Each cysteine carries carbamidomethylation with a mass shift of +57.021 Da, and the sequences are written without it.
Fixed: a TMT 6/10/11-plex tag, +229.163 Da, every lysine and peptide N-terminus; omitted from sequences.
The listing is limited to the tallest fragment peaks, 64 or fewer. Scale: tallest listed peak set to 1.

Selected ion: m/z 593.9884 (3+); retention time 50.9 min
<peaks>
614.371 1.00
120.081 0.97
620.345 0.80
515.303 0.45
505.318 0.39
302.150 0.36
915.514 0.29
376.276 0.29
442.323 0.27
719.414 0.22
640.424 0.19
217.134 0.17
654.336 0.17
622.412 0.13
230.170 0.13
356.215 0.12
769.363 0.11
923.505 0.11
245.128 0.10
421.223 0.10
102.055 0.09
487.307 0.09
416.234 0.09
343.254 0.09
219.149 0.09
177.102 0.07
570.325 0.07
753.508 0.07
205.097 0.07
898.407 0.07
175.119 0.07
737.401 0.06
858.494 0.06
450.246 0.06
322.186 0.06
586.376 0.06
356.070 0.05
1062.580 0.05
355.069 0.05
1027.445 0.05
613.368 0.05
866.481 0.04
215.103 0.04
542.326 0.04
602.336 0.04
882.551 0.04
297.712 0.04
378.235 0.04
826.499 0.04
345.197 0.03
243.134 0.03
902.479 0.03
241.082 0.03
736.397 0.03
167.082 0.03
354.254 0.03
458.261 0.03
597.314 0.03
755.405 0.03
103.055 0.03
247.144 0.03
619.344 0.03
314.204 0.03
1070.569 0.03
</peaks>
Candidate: LVPTLEEDGFQFR
Estimated confidence: very strong
Runners-up: nothing close
Calculated monoisotopic mass: 1778.9406 Da | Mass error: +1.6 ppm | Explained intensity: 30% | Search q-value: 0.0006 | Order not fixed by the main ion series: P3-T4
Identified fragments: 102.055 -> E immonium, 120.081 -> F immonium, 175.119 -> y1, 230.170 -> tag ion, 322.186 -> y2, 343.254 -> b1, 442.323 -> b2, 450.246 -> y3, 597.314 -> y4, 622.412 -> b4-H2O, 640.424 -> b4, 654.336 -> y5, 753.508 -> b5, 769.363 -> y6, 882.551 -> b6, 898.407 -> y7, 1027.445 -> y8
Likely co-fragmented peptide: DAVVPFGFVDEK, 3+, precursor 594.34. Ions: 376.276 -> y1, 416.234 -> b2, 505.318 -> y2, 515.303 -> b3, 614.371 -> b4, 620.345 -> y3, 719.414 -> y4, 858.494 -> b6, 866.481 -> y5, 915.514 -> b7, 923.505 -> y6, 1062.580 -> b8, 1070.569 -> y7

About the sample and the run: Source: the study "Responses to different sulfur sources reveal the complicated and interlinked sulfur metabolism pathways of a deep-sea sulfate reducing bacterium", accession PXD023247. Source organism: Oceanidesulfovibrio marinus. Sample details: run type: fraction series; strain: CS1; material: cells. Peptides were generated by digestion with trypsin. Fragmentation was carried out by HCD, with Q Exactive Plus as the instrument.